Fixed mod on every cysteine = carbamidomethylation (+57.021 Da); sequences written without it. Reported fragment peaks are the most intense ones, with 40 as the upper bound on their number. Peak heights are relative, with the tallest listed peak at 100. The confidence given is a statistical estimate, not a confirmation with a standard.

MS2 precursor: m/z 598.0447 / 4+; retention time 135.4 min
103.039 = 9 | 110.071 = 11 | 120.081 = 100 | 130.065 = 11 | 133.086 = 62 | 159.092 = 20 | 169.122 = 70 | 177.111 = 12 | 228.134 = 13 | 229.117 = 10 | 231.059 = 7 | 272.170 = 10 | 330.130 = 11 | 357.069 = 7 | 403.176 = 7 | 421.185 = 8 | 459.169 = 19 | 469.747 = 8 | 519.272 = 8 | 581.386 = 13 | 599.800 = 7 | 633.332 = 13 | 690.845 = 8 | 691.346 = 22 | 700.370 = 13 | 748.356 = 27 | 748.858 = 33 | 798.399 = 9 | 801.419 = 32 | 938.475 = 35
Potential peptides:
1. VQFSWFVDDVEVHTAQTQPR (90%)
Mods: none
Calculated mass: 2388.1499 Da
Precursor mass error: -0.1 ppm
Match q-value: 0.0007
Measured neutral mass: 2388.150 Da
Explained peaks:
110.071,imm. H
120.081,imm. F
159.092,imm. W
228.134,b2
229.117,int. VE
231.059,int. DD
272.170,y2
330.130,int. VDD
403.176,int. FSW-H2O
421.185,int. FSW
459.169,int. DDVE
469.747,y8 2+
519.272,y9 2+
633.332,y11 2+
690.845,y12 2+
700.370,y6
748.356,y13 2+
748.858,y13 2+ isotope
801.419,y7
938.475,y8

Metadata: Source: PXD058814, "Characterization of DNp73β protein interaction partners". The sample originates from Homo sapiens. Recorded for this sample: strain: Saos-2; material: cells; genotype: adenoviral overexpression of DNp73beta; extract: co-immunoprecipitate. Proteins were digested with trypsin. Peptides were fragmented with HCD and the spectra were recorded on Q Exactive HF.